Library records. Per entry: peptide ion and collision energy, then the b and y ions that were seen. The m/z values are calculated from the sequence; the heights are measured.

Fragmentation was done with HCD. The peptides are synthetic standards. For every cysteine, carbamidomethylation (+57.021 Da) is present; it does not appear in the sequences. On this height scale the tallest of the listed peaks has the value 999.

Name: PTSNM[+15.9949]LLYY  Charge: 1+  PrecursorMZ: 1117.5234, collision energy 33
199.108	120	b2
286.140	70	b3
345.145	120	y2
400.183	519	b4
547.218	919	b5
660.302	999	b6
773.386	470	b7
936.450	160	b8

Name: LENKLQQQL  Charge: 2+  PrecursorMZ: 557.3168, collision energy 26
132.102	80	y1
243.134	999	b2
260.160	250	y2
357.177	100	b3
363.711	20	b6 2+
388.219	180	y3
427.740	210	b7 2+
436.253	400	y7 2+
485.272	150	b4
491.769	450	b8 2+
500.775	70	y8 2+
516.278	100	y4
598.356	200	b5
629.362	120	y5
726.414	500	b6
757.457	110	y6
854.473	869	b7
871.500	979	y7
982.532	160	b8
1000.542	270	y8

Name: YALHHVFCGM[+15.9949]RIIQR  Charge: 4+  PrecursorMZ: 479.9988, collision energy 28
175.119	50	y1
235.108	190	b2
311.658	50	b5 2+
348.192	10	b3
361.193	40	b6 2+
399.539	30	y9 3+
416.262	20	y3
432.562	10	y10 3+
434.727	20	b7 2+
445.255	50	y7 2+
478.248	240	y11 3+
485.251	30	b4
523.935	470	y12 3+
525.271	190	y8 2+
529.346	20	y4
561.629	629	y13 3+
585.308	999	y14 3+
598.805	380	y9 2+
622.310	100	b5
648.339	250	y10 2+
716.869	509	y11 2+
721.378	20	b6
785.398	30	y12 2+

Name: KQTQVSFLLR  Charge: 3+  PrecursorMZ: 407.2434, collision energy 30
175.119	350	y1
201.147	10	y3 2+
243.637	40	b4 2+
257.161	90	b2
274.681	30	y4 2+
288.203	320	y2
336.687	60	b6 2+
358.208	60	b3
401.287	589	y3
486.267	410	b4
548.355	829	y4
585.336	170	b5
635.388	999	y5
672.367	50	b6
734.456	90	y6
819.436	30	b7

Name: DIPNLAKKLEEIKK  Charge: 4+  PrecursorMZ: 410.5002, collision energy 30
147.113	90	y1
229.118	80	b2
275.208	20	y2
380.234	20	y6 2+
388.292	20	y3
438.610	10	y11 3+
444.282	20	y7 2+
470.961	999	y12 3+
508.329	20	y8 2+
517.334	20	y4
543.848	70	y9 2+
600.390	110	y10 2+
646.377	30	y5
657.411	160	y11 2+
759.461	40	y6
887.556	20	y7

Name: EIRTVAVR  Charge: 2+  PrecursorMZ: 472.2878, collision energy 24
175.119	160	y1
274.187	10	y2
345.224	40	y3
351.224	20	y6 2+
407.767	999	y7 2+
444.293	20	y4
545.341	70	y5
670.388	60	b6
769.457	140	b7

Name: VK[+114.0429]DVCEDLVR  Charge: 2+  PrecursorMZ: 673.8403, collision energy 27
175.119	70	y1
274.187	30	y2
342.214	130	b2
387.271	60	y3
457.241	120	b3
502.298	60	y4
556.309	60	b4
624.306	360	y9 2+
631.341	70	y5
716.340	20	b5
791.372	280	y6
845.382	20	b6
890.440	240	y7
960.409	20	b7
1005.467	999	y8
1073.493	30	b8
1172.562	30	b9
1247.605	50	y9